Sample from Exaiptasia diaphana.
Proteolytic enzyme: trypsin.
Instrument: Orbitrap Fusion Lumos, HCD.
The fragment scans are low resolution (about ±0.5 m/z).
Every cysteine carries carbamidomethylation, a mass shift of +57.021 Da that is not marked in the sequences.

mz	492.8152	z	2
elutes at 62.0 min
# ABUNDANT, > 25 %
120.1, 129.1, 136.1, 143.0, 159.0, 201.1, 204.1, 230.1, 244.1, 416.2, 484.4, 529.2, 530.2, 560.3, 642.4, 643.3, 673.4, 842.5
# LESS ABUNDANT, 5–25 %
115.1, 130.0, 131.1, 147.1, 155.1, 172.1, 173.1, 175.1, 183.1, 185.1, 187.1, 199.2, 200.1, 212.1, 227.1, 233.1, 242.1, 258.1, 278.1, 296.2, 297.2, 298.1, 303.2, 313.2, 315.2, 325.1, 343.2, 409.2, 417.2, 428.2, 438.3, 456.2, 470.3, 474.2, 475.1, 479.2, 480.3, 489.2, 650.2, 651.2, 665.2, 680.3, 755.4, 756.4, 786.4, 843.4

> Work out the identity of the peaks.
115.1  a2
143.0  b2
175.1  y1
212.1  b3-H2O
230.1  b3
315.2  a4
325.1  b4-H2O
343.2  b4
416.2  y4
417.2  y4 iso1
438.3  b5-H2O
456.2  b5
529.2  y5
530.2  y5 iso1
642.4  y6
643.3  y6 iso1
755.4  y7
842.5  y8
843.4  y8 iso1

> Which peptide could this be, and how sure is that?
AASLLIGALR (high)

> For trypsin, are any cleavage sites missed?
Missed sites: 0.

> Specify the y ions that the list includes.
y1, y4, y5, y6, y7 and y8.

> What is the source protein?
Pyruvate carboxylase (A0A913X010), residues 768 to 777.